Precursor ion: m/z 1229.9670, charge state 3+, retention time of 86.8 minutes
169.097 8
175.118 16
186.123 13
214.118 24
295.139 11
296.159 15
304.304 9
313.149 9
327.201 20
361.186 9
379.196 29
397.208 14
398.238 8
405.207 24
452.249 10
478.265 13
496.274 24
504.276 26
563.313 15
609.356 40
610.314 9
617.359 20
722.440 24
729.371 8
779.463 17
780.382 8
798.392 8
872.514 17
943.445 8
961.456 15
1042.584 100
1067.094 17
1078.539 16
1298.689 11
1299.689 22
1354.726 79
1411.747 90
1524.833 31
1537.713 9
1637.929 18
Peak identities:
* 175.118 = y1
* 405.207 = y3
* 504.276 = y4
* 617.359 = y5
* 1042.584 = y9
* 1354.726 = y12
* 1411.747 = y13
* 1524.833 = y14
* 1637.929 = y15
* 1067.094 = y20 2+
* 214.118 = b2
* 327.201 = b3
* 398.238 = b4
* 729.371 = b7
* 1078.539 = b10
* 610.314 = b6-H2O
* 798.392 = b8-H2O
* 961.456 = b9-H2O
* 1537.713 = b15-H2O
* 186.123 = a2
* 295.139 = int(PSQ-H2O)
* 296.159 = int(PPT)
* 313.149 = int(PSQ)
* 397.208 = int(PPTT)
* 496.274 = int(PPTTV)
* 609.356 = int(PPTTVI)
First choice: NVIATETSYVTGSTMPPTTVILGPSQPQSLIVTER
Confidence: fairly confident
Competing matches: none found
Monoisotopic mass: 3686.9077 Da | Precursor mass error: -7.7 ppm | Bonds covered: 15 of 34 | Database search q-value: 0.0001 | From protein: Desmoglein-2 (DSG2, Q14126) | Location: 932-966 | Order not fixed by the main ion series: N1-V2, T5-T7, S8-V10, T11-M15, P16-V20, P24-Q26, P27-L30, T33-E34

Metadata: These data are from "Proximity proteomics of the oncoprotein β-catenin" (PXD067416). Organism: Homo sapiens. Sample details: strain: HEK293T; material: cells, streptavidin pull-down of biotinylated proteins; treatment: biotin; dose: 500 µM biotin; time: 0.5 h biotin labelling; medium: DMEM with 10% fetal bovine serum. Digested with trypsin. The spectra come from LTQ Orbitrap Velos, and fragmentation was by HCD.